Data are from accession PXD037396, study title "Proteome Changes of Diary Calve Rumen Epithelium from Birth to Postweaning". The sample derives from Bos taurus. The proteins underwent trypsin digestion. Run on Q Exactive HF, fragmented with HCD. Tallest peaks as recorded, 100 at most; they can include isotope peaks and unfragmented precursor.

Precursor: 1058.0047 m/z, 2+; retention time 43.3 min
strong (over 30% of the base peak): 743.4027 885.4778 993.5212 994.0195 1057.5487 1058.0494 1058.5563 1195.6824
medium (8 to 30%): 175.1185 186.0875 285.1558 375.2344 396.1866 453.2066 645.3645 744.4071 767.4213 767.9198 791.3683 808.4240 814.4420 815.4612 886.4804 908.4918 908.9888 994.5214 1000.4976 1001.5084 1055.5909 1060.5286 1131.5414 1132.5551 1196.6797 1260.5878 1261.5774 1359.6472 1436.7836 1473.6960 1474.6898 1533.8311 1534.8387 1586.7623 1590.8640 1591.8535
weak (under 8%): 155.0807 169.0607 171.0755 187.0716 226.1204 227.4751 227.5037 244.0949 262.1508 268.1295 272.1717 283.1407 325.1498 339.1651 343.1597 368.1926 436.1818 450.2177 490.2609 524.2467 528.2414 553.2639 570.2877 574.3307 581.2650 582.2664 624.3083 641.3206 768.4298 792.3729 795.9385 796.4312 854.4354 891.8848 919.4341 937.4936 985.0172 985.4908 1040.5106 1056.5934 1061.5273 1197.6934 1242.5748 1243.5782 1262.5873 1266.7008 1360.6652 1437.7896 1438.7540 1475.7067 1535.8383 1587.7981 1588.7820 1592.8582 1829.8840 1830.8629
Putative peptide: GQVGGEINVEMDAAPGVDLSR isolated at M+1 (90%)
Modifications: none | Elemental formula: C87H144N26O33S | Matched intensity: 28%
Matched peaks: [(169.0607, "b2-NH3"), (175.1185, "y1"), (186.0875, "b2"), (226.1204, "internal-APG"), (262.1508, "y2"), (268.1295, "b3-NH3"), (285.1558, "b3"), (325.1498, "b4-NH3"), (343.1597, "internal-NVE"), (375.2344, "y3"), (490.2609, "y4"), (528.2414, "b6"), (641.3206, "b7"), (743.4027, "y7"), (744.4071, "y7 isotope"), (814.4420, "y8"), (854.4354, "b9"), (885.4778, "y9"), (886.4804, "y9 isotope"), (1000.4976, "y10"), (1001.5084, "y10 isotope"), (1131.5414, "y11"), (1242.5748, "y12-H2O"), (1243.5782, "y12-H2O isotope"), (1260.5878, "y12"), (1359.6472, "y13"), (1473.6960, "y14"), (1474.6898, "y14 isotope"), (1586.7623, "y15"), (1829.8840, "y18")]